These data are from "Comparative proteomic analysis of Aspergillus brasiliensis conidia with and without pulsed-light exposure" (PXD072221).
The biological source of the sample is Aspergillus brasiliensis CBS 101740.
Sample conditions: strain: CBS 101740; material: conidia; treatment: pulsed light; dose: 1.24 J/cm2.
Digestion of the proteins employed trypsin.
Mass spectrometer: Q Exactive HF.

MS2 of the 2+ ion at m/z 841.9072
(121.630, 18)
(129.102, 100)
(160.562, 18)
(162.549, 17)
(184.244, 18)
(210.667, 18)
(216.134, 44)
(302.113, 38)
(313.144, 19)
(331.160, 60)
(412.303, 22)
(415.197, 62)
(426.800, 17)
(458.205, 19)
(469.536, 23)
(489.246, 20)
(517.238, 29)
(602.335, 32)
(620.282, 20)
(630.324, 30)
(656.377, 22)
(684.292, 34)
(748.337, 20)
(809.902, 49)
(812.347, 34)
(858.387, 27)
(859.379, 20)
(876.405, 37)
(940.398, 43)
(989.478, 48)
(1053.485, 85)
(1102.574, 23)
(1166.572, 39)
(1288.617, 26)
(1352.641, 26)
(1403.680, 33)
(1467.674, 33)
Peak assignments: 1053.485 = y8; 1467.674 = y11; 216.134 = b2; 630.324 = b5; 129.102 = y1-H2O
Best match: KSEERDEFESWIK (0.60)
Observed mass: 1681.800 Da